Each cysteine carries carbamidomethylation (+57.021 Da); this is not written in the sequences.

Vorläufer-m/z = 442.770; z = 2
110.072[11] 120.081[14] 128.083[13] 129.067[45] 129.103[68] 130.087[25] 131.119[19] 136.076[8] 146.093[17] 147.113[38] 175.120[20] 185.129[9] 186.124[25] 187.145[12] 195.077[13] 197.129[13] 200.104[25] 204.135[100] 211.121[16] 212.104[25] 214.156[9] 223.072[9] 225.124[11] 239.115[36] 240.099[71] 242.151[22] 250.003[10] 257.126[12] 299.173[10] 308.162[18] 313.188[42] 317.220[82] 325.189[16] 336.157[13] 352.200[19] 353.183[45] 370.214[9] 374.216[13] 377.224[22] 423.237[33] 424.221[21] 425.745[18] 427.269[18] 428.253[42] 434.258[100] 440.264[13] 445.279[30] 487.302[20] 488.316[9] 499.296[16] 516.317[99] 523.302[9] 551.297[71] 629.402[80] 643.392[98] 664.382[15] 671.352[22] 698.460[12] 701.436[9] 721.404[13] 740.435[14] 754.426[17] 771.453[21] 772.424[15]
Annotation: y1 at 175.120; a2 at 214.156; b2-NH3 at 225.124; b2 at 242.151; b3 at 299.173; y3 at 374.216; p-NH3 2+ at 434.258; y4 at 487.302; y6 at 643.392; y7-NH3 at 754.426; y7 at 771.453
Proposed peptides: {"IQGVIQAR": "99%"}
Formula: C38H69N13O11; Theoretical neutral mass: 883.5240 Da; Precursor neutral mass: 883.525 Da; Residues the ladder does not order: Q6-A7

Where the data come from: The protein sample was treated with trypsin for digestion. Instrument used: Orbitrap Fusion Lumos. Fragmentation used: HCD.